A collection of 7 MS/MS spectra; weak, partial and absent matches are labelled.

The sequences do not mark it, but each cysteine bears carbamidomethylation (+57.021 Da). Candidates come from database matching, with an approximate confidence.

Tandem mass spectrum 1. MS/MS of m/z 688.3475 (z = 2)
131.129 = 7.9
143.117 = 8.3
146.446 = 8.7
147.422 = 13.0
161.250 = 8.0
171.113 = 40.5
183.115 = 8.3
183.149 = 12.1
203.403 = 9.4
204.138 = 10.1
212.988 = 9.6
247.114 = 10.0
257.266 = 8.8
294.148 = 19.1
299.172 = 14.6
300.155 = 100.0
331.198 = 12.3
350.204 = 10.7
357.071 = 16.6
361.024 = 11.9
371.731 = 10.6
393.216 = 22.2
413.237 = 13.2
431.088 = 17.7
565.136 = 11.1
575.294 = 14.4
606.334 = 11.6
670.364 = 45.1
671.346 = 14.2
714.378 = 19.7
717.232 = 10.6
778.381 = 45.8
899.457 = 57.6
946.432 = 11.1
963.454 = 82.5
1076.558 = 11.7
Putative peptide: LGELGQGN[Deamidated]GGVVM[Oxidation]K, probability 0.95
Mods: deamidation on N8 and oxidation on M13
Calculated monoisotopic mass: 1374.6813 Da
Intensity explained: 60%
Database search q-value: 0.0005
Measured neutral mass: 1374.680 Da
Order not shown by the fragments: L1-G2, G5-Q6, G7-N8, G9-V11, M13-K14
Marked peaks: 143.117 a2, 171.113 b2, 294.148 y2, 299.172 internal LGQ, 300.155 b3, 393.216 y3, 413.237 b4, 606.334 y6, 714.378 y8-CH4SO, 778.381 y8, 899.457 y10-CH4SO, 946.432 y10-NH3, 963.454 y10

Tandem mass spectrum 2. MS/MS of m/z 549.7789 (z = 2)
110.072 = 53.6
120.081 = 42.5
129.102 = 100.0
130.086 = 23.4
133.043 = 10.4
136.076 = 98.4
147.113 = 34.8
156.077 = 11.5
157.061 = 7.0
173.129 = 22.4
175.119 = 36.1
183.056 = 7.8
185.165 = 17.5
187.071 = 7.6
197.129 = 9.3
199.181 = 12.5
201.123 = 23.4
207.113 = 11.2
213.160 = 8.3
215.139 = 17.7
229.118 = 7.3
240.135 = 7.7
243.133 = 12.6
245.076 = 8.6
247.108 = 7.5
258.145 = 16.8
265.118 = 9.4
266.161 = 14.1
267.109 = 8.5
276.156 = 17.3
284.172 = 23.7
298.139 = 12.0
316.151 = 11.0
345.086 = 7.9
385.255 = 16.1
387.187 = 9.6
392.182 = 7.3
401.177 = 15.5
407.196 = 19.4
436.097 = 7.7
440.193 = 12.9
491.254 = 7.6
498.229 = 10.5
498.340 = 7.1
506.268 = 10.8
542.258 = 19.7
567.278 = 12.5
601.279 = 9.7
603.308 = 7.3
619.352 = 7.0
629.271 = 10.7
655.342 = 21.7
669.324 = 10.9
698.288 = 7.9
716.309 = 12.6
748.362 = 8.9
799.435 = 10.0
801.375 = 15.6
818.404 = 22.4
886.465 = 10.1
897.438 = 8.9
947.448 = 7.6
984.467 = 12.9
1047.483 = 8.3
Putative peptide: LSDIYVMEK as its M+1 isotope, probability 0.90
Mods: none
Calculated monoisotopic mass: 1096.5474 Da
Intensity explained: 41%
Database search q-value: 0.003
Measured neutral mass: 1097.543 Da (M+1 peak)
Order not shown by the fragments: none
Marked peaks: 129.102 y1-H2O, 130.086 y1-NH3, 136.076 imm Y, 147.113 y1, 173.129 a2, 201.123 b2, 258.145 y2-H2O, 276.156 y2, 298.139 b3-H2O, 316.151 b3, 392.182 internal DIY, 407.196 y3, 491.254 internal DIYV, 506.268 y4, 669.324 y5, 897.438 y7, 984.467 y8

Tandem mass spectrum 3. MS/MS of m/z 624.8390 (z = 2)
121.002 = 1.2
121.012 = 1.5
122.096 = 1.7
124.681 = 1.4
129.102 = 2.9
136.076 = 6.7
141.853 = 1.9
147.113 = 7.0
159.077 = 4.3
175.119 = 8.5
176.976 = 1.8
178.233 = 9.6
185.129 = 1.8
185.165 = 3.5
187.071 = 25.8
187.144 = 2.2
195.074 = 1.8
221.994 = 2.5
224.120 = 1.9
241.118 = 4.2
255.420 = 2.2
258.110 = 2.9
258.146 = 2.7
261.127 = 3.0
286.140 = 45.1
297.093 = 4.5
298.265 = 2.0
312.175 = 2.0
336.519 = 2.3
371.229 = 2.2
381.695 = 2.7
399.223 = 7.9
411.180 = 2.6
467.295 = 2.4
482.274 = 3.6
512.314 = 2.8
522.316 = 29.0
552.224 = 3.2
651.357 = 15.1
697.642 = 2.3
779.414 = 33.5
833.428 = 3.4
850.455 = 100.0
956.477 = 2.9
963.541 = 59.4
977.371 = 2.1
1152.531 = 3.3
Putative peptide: DAVIAQEPLHR, probability 0.99
Mods: none
Calculated monoisotopic mass: 1247.6622 Da
Intensity explained: 80%
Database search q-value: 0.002
Measured neutral mass: 1247.663 Da
Order not shown by the fragments: D1-A2, P8-L9
Marked peaks: 159.077 a2, 175.119 y1, 185.129 internal IA, 187.071 b2, 258.110 internal QE, 258.146 a3, 286.140 b3, 312.175 y2, 371.229 a4, 381.695 y6-NH3^2, 399.223 b4, 482.274 y8^2, 522.316 y4, 651.357 y5, 779.414 y6, 833.428 y7-NH3, 850.455 y7, 963.541 y8

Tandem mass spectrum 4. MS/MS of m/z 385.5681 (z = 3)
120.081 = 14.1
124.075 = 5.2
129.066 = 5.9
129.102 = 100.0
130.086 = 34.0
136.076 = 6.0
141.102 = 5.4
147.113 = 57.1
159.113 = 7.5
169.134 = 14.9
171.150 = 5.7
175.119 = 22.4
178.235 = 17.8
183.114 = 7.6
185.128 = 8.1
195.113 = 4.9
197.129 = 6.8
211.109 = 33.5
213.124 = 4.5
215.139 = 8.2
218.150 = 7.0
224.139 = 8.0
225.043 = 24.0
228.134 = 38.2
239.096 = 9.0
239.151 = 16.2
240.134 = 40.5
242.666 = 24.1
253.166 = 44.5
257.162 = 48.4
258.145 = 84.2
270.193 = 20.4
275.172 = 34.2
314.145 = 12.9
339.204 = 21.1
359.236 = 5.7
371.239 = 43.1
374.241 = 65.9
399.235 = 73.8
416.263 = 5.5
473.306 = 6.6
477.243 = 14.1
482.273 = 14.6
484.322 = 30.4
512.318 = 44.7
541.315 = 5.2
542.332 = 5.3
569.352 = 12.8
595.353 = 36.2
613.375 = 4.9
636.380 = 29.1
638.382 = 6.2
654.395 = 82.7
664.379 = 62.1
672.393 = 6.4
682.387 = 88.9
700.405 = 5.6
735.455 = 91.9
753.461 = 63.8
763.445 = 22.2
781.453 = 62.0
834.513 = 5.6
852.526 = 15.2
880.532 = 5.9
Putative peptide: IRELTS[Dehydrated]VVQK, probability 0.45; else IRELT[Dehydrated]SVVQK, probability 0.45
The peaks do not settle the modification site.
Measured neutral mass: 1153.682 Da
Marked peaks, assuming the first: 129.102 y1-H2O, 130.086 y1-NH3, 147.113 y1, 197.129 internal LT-H2O, 215.139 internal LT, 228.134 internal VQ, 253.166 b2-NH3, 257.162 y2-H2O, 258.145 y2-NH3, 270.193 b2, 275.172 y2, 371.239 a3, 374.241 y3, 399.235 b3, 473.306 y4, 484.322 a4, 512.318 b4, 542.332 y5, 595.353 b5-H2O, 613.375 b5, 654.395 a6, 664.379 b6-H2O, 682.387 b6, 753.461 a7, 763.445 b7-H2O, 781.453 b7, 852.526 a8, 880.532 b8

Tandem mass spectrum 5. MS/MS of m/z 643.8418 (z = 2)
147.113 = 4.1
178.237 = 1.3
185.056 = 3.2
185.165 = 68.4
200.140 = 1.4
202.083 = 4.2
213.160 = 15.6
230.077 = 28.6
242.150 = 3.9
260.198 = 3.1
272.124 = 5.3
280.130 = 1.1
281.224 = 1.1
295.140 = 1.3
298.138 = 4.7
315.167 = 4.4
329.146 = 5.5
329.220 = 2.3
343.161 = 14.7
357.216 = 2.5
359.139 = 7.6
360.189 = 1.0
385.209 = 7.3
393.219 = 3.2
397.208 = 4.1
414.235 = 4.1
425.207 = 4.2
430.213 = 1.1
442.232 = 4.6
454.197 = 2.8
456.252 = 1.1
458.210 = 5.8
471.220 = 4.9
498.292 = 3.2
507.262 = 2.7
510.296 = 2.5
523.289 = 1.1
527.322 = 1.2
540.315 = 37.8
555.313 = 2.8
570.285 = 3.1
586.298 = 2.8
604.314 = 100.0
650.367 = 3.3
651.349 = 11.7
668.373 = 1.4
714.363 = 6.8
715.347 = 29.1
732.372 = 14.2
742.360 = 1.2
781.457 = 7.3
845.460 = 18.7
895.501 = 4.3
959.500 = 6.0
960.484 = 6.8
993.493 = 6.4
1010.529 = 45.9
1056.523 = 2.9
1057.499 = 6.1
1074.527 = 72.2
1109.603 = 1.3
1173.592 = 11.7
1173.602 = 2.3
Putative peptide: LVN[Deamidated]NIQPNM[Oxidation]VK, probability 0.55; else LVNN[Deamidated]IQPNM[Oxidation]VK, probability 0.40
The peaks do not settle the modification site.
Measured neutral mass: 1285.669 Da
Marked peaks, assuming the first: 147.113 y1, 185.165 a2, 202.083 internal N[Deamidated]N-CO, 213.160 b2, 230.077 internal N[Deamidated]N, 242.150 internal IQ, 329.146 internal VN[Deamidated]N, 329.220 y3-CH4SO, 343.161 internal N[Deamidated]NI, 359.139 internal PNM[Oxidation], 393.219 y3, 414.235 a4, 425.207 b4-NH3, 442.232 b4, 458.210 internal PNM[Oxidation]V, 471.220 internal N[Deamidated]NIQ, 507.262 y4, 527.322 a5, 540.315 y5-CH4SO, 555.313 b5, 604.314 y5, 668.373 y6-CH4SO, 715.347 y6-NH3, 732.372 y6, 781.457 y7-CH4SO, 845.460 y7, 895.501 y8-CH4SO, 959.500 y8, 1010.529 y9-CH4SO, 1057.499 y9-NH3, 1074.527 y9, 1109.603 y10-CH4SO, 1173.592 y10

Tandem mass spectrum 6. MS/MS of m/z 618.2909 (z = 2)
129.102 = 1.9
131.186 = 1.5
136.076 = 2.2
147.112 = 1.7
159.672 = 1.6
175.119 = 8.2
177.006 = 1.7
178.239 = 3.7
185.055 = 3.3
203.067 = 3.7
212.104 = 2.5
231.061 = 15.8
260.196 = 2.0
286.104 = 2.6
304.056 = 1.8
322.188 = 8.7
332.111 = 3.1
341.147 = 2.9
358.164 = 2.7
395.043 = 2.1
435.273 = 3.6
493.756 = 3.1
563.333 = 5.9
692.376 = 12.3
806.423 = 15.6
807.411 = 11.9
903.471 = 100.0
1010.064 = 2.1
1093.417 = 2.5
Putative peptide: DDTPNEQIFR as its M+1 isotope, probability 0.99
Mods: none
Calculated monoisotopic mass: 1233.5626 Da
Intensity explained: 80%
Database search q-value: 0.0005
Measured neutral mass: 1234.567 Da (M+1 peak)
Order not shown by the fragments: none
Marked peaks: 175.119 y1, 203.067 a2, 212.104 internal PN, 231.061 b2, 322.188 y2, 332.111 b3, 341.147 internal PNE, 435.273 y3, 493.756 y8-H2O^2, 563.333 y4, 692.376 y5, 806.423 y6, 903.471 y7

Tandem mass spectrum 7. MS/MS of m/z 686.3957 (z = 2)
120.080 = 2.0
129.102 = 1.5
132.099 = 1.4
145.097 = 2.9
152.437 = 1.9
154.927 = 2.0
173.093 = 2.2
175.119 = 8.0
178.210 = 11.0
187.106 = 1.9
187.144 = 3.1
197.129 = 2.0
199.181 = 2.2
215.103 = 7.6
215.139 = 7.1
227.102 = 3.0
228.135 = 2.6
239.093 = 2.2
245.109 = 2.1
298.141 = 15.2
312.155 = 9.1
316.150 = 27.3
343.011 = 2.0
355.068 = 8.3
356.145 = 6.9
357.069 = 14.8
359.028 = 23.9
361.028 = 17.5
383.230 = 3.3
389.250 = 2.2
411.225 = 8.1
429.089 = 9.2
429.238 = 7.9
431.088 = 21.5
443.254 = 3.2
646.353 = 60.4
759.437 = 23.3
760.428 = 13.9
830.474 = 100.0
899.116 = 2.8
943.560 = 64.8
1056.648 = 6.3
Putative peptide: VN[Deamidated]TLIALGAETIR, probability 0.98
Mods: deamidation on N2
Calculated monoisotopic mass: 1370.7769 Da
Intensity explained: 67%
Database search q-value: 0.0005
Measured neutral mass: 1370.777 Da
Order not shown by the fragments: V1-N2, G8-E10, T11-I12
Marked peaks: 175.119 y1, 187.106 a2, 187.144 internal TL-CO, 197.129 internal TL-H2O, 215.103 b2, 215.139 internal TL, 298.141 b3-H2O, 316.150 b3, 389.250 y3, 411.225 b4-H2O, 429.238 b4, 443.254 internal N[Deamidated]TLI, 646.353 y6, 759.437 y7, 830.474 y8, 943.560 y9, 1056.648 y10

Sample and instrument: The study's record names Spodoptera frugiperda and Trichoplusia ni. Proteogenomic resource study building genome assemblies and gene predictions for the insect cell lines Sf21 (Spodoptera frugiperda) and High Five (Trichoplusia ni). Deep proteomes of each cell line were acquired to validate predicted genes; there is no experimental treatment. Digestion: trypsin. Note that fragments of known charge are reported as if singly charged.